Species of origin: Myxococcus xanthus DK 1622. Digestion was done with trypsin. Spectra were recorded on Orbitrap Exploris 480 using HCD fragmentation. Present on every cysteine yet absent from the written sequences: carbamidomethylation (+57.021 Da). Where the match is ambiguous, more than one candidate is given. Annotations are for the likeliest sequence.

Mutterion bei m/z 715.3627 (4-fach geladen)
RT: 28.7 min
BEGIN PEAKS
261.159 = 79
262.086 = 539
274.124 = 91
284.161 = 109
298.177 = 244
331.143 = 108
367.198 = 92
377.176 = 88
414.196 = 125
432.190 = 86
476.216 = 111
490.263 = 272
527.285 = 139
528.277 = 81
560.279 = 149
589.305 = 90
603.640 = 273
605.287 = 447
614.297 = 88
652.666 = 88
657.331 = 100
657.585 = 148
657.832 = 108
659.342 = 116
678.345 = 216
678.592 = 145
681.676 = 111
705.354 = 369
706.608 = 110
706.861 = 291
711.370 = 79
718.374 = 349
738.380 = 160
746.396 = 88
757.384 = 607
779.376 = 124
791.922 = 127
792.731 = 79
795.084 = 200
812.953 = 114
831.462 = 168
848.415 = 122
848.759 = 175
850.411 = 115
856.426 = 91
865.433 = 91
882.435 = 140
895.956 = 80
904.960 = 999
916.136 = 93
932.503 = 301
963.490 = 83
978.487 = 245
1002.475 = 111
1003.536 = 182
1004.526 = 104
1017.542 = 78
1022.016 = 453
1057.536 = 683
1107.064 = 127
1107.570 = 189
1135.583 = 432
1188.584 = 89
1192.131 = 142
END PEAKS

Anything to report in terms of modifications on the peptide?
Negative.

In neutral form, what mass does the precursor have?
Computed: 2857.422 Da. Method: (m/z − 1.00728) × 4.

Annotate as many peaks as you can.
377.176 (y3 +SDR), 490.263 (y4 +L), 605.287 (y5 +D), 718.374 (y6 +L), 831.462 (y7 +L), 932.503 (y8 +T), 1003.536 (y9 +A), 791.922 (y14^2+), 528.277 (y14^3+), 856.426 (y15^2+ +E), 904.960 (y16^2+ +P), 603.640 (y16^3+), 978.487 (y17^2+ +F), 652.666 (y17^3+), 1022.016 (y18^2+ +S), 681.676 (y18^3+), 1057.536 (y19^2+ +A), 705.354 (y19^3+), 1107.064 (y20^2+ +V), 738.380 (y20^3+), 1135.583 (y21^2+ +G), 757.384 (y21^3+), 1192.131 (y22^2+ +I), 795.084 (y22^3+), 848.415 (y23^3+ +C), 476.216 (b4), 589.305 (b5 +I), 895.956 (y16-H2O^2+), 298.177 (b3-H2O), 262.086 (TC internal), 274.124 (CI internal), 331.143 (CIG internal), 432.190 (TCIG internal), 1107.570 (y20^2+ isotope)

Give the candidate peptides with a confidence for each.
LTTCIGVASFPEHAQDKATLLDLSDR (secure)